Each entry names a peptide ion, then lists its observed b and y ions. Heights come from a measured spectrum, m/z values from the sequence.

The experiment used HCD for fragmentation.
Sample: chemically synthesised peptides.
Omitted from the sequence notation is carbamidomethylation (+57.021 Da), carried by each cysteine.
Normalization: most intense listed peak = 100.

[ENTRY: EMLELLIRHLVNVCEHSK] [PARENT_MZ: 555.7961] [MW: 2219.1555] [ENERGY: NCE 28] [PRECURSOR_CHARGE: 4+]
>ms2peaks
- 147.113	2 <y1+>
- 234.145	7 <y2+>
- 261.090	9 <b2+>
- 330.642	2 <y5++>
- 371.204	2 <y3+>
- 380.176	2 <y6++>
- 437.198	10 <y7++>
- 460.238	7 <y11+++>
- 486.732	4 <y8++>
- 497.933	14 <y12+++>
- 500.246	7 <y4+>
- 535.628	41 <y13+++>
- 543.274	4 <y9++>
- 568.318	4 <b9++>
- 573.323	60 <y14+++>
- 574.313	2 <b14+++>
- 611.803	7 <y10++>
- 616.337	77 <y15+++>
- 654.031	100 <y16+++>
- 660.277	28 <y5+>
- 689.854	9 <y11++>
- 692.024	7 <b17+++>
- 697.712	7 <y17+++>
- 731.416	2 <b12++>
- 746.396	15 <y12++>
- 759.345	7 <y6+>
- 802.938	16 <y13++>
- 859.480	15 <y14++>
- 873.388	28 <y7+>
- 924.001	10 <y15++>
- 972.457	9 <y8+>
- 980.543	4 <y16++>

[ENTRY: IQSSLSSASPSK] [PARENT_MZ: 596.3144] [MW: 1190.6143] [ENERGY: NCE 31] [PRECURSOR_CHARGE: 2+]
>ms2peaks
- 147.113	3 <y1+>
- 242.150	34 <b2+>
- 329.182	4 <b3+>
- 331.198	23 <y3+>
- 416.214	3 <b4+>
- 418.230	11 <y4+>
- 489.267	4 <y5+>
- 539.772	4 <y11++>
- 576.299	7 <y6+>
- 663.331	24 <y7+>
- 776.415	7 <y8+>
- 863.447	15 <y9+>
- 950.479	100 <y10+>
- 1078.537	7 <y11+>

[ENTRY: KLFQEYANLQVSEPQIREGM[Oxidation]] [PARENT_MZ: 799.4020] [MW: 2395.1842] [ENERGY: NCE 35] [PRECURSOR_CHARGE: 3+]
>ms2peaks
- 166.053	22 <y1+>
- 223.075	4 <y2+>
- 242.186	5 <b2+>
- 389.255	5 <b3+>
- 423.711	55 <y7++>
- 440.732	3 <b7++>
- 497.753	9 <b8++>
- 508.218	17 <y4+>
- 517.313	4 <b4+>
- 554.295	18 <b9++>
- 618.325	2 <b10++>
- 621.302	12 <y5+>
- 646.356	14 <b5+>
- 667.859	3 <b11++>
- 711.375	2 <b12++>
- 749.361	12 <y6+>
- 809.419	15 <b6+>
- 846.414	100 <y7+>
- 880.456	22 <b7+>
- 975.456	8 <y8+>
- 994.499	44 <b8+>
- 1062.488	32 <y9+>
- 1107.583	14 <b9+>
- 1161.557	12 <y10+>
- 1235.642	9 <b10+>

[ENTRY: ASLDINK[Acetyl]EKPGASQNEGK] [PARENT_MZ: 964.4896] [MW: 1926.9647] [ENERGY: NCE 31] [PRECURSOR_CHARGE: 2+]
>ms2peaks
- 204.134	8 <y2+>
- 333.177	6 <y3+>
- 387.187	37 <b4+>
- 447.220	6 <y4+>
- 500.271	6 <b5+>
- 662.310	8 <y6+>
- 714.857	9 <y13++>
- 771.400	24 <y14++>
- 784.420	6 <b7+>
- 790.369	5 <y8+>
- 828.913	8 <y15++>
- 887.422	100 <y9+>
- 1015.517	23 <y10+>
- 1144.559	15 <y11+>
- 1314.665	8 <y12+>
- 1428.708	8 <y13+>
- 1656.819	6 <y15+>

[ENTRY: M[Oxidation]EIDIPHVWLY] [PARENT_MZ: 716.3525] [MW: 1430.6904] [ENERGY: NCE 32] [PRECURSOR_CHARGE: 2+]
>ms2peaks
- 182.081	30 <y1+>
- 277.085	100 <b2+>
- 295.165	28 <y2+>
- 390.169	81 <b3+>
- 426.700	51 <b7++>
- 476.234	27 <b8++>
- 481.245	7 <y3+>
- 505.196	59 <b4+>
- 569.273	16 <b9++>
- 580.313	6 <y4+>
- 618.280	16 <b5+>
- 625.816	3 <b10++>
- 715.333	9 <b6+>
- 717.372	9 <y5+>
- 814.425	74 <y6+>
- 852.392	18 <b7+>
- 927.509	14 <y7+>
- 951.460	27 <b8+>
- 1042.536	27 <y8+>
- 1137.540	11 <b9+>
- 1155.620	19 <y9+>
- 1250.624	3 <b10+>
- 1284.662	4 <y10+>

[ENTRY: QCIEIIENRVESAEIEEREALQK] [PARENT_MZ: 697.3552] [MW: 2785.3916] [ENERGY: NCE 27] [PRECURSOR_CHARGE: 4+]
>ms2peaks
- 147.113	2 <y1+>
- 289.096	5 <b2+>
- 402.181	1 <b3+>
- 437.243	2 <y7++>
- 558.306	2 <y9++>
- 634.329	8 <y16+++>
- 677.343	18 <y17+++>
- 692.848	100 <b11++>
- 701.862	2 <y12++>
- 715.038	34 <y18+++>
- 752.733	26 <y19+++>
- 766.384	1 <y13++>
- 795.747	36 <y20+++>
- 815.918	1 <y14++>
- 833.441	22 <y21+++>
- 886.785	2 <y22+++>

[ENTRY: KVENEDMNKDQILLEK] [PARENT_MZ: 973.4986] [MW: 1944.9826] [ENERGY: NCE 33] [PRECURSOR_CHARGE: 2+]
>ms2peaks
- 147.113	52 <y1+>
- 228.171	14 <b2+>
- 276.155	76 <y2+>
- 357.213	28 <b3+>
- 389.239	100 <y3+>
- 471.256	10 <b4+>
- 502.324	90 <y4+>
- 600.299	24 <b5+>
- 602.269	17 <b10++>
- 615.408	21 <y5+>
- 666.298	34 <b11++>
- 715.326	52 <b6+>
- 722.840	34 <b12++>
- 743.466	28 <y6+>
- 779.383	31 <b13++>
- 795.396	10 <y13++>
- 835.925	21 <b14++>
- 846.366	21 <b7+>
- 858.493	24 <y7+>
- 859.917	45 <y14++>
- 900.446	21 <b15++>
- 909.451	21 <y15++>
- 960.409	28 <b8+>
- 986.588	14 <y8+>
- 1088.504	24 <b9+>
- 1100.631	21 <y9+>
- 1203.531	31 <b10+>
- 1231.672	28 <y10+>
- 1331.590	21 <b11+>
- 1346.698	24 <y11+>
- 1444.674	31 <b12+>
- 1475.741	7 <y12+>
- 1557.758	24 <b13+>
- 1589.784	10 <y13+>
- 1670.842	7 <b14+>
- 1718.827	10 <y14+>
- 1817.895	3 <y15+>

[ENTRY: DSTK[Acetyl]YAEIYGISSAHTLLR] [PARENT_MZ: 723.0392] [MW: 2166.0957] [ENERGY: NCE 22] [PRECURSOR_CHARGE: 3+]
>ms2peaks
- 175.119	3 <y1+>
- 304.114	2 <b3+>
- 474.219	11 <b4+>
- 499.293	2 <y9++>
- 527.804	3 <y10++>
- 609.336	14 <y11++>
- 637.283	8 <b5+>
- 665.878	11 <y12++>
- 730.399	24 <y13++>
- 765.917	68 <y14++>
- 847.449	100 <y15++>
- 884.495	9 <y8+>
- 932.502	28 <y16++>
- 983.026	8 <y17++>

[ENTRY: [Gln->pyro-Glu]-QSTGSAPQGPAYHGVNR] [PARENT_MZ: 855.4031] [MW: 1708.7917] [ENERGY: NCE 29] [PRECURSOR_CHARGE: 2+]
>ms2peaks
- 175.119	5 <y1+>
- 289.162	7 <y2+>
- 300.119	3 <b3+>
- 357.140	16 <b4+>
- 388.230	3 <y3+>
- 444.173	13 <b5+>
- 445.252	21 <y4+>
- 457.236	2 <y8++>
- 485.746	6 <y9++>
- 515.210	6 <b6+>
- 549.776	3 <y10++>
- 582.311	21 <y5+>
- 598.302	100 <y11++>
- 612.262	1 <b7+>
- 633.821	15 <y12++>
- 677.337	2 <y13++>
- 705.847	4 <y14++>
- 740.321	1 <b8+>
- 745.374	9 <y6+>
- 756.371	2 <y15++>
- 797.342	5 <b9+>
- 816.411	2 <y7+>
- 913.464	20 <y8+>
- 970.485	36 <y9+>
- 1098.544	6 <y10+>
- 1195.597	58 <y11+>
- 1265.555	3 <b13+>
- 1266.634	4 <y12+>
- 1322.576	1 <b14+>
- 1421.644	2 <b15+>
- 1535.687	1 <b16+>

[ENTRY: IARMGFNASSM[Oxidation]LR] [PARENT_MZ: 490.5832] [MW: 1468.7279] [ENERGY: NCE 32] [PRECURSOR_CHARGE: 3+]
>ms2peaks
- 175.119	25 <y1+>
- 185.128	7 <b2+>
- 261.639	5 <y4++>
- 288.203	16 <y2+>
- 305.155	6 <y5++>
- 338.684	2 <b6++>
- 341.230	11 <b3+>
- 395.705	14 <b7++>
- 431.224	10 <b8++>
- 435.238	18 <y3+>
- 472.270	4 <b4+>
- 522.270	79 <y4+>
- 529.292	20 <b5+>
- 609.302	100 <y5+>
- 643.311	11 <y11++>
- 676.360	55 <b6+>
- 678.829	31 <y12++>
- 680.340	36 <y6+>
- 790.403	56 <b7+>
- 794.383	8 <y7+>
- 861.440	11 <b8+>